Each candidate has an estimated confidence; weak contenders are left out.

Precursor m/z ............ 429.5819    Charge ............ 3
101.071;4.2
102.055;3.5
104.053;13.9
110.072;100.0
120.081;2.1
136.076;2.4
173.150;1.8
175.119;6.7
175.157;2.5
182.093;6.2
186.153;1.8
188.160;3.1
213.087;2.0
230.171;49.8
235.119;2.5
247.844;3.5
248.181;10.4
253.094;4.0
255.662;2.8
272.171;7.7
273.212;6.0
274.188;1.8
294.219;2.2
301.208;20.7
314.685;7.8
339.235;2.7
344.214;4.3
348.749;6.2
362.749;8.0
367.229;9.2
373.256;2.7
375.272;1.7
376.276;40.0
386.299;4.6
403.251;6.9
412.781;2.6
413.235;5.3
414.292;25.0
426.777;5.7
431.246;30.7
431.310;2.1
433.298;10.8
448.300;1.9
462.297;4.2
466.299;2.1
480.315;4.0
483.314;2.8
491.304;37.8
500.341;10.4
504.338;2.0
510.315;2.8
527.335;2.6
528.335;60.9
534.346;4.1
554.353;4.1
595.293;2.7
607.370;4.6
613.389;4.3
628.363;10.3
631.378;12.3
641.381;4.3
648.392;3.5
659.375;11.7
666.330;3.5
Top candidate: (+229.16)-ALNMHDK(+229.16) (almost certain)
Calculated mass: 1285.7218 Da | Precursor mass error: +1.6 ppm | Matched intensity: 65% | Bonds covered: 6 of 6 | Protein: Deoxyribose-phosphate aldolase (DERA, Q9Y315) | Measured neutral mass: 1285.724 Da | Order not shown by the fragments: none
Labelled peaks:
101.071;4.2 [none]
102.055;3.5 [none]
104.053;13.9 [immonium M]
110.072;100.0 [immonium H]
120.081;2.1 [none]
136.076;2.4 [none]
173.150;1.8 [none]
175.119;6.7 [none]
175.157;2.5 [none]
182.093;6.2 [none]
186.153;1.8 [none]
188.160;3.1 [none]
213.087;2.0 [none]
230.171;49.8 [tag ion]
235.119;2.5 [none]
247.844;3.5 [none]
248.181;10.4 [none]
253.094;4.0 [HD internal]
255.662;2.8 [none]
272.171;7.7 [none]
273.212;6.0 [a1]
274.188;1.8 [none]
294.219;2.2 [none]
301.208;20.7 [b1]
314.685;7.8 [y3++]
339.235;2.7 [none]
344.214;4.3 [none]
348.749;6.2 [none]
362.749;8.0 [none]
367.229;9.2 [none]
373.256;2.7 [none]
375.272;1.7 [none]
376.276;40.0 [y1]
386.299;4.6 [a2]
403.251;6.9 [none]
412.781;2.6 [none]
413.235;5.3 [none]
414.292;25.0 [b2]
426.777;5.7 [none]
431.246;30.7 [none]
431.310;2.1 [none]
433.298;10.8 [none]
448.300;1.9 [none]
462.297;4.2 [none]
466.299;2.1 [none]
480.315;4.0 [none]
483.314;2.8 [none]
491.304;37.8 [y2]
500.341;10.4 [a3]
504.338;2.0 [none]
510.315;2.8 [none]
527.335;2.6 [none]
528.335;60.9 [b3]
534.346;4.1 [none]
554.353;4.1 [none]
595.293;2.7 [none]
607.370;4.6 [none]
613.389;4.3 [none]
628.363;10.3 [y3]
631.378;12.3 [a4]
641.381;4.3 [none]
648.392;3.5 [none]
659.375;11.7 [b4]
666.330;3.5 [none]

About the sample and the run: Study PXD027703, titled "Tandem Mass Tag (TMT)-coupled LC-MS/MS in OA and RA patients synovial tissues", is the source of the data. Species of origin: Homo sapiens. The protease here was trypsin. These are HCD spectra acquired on Q Exactive.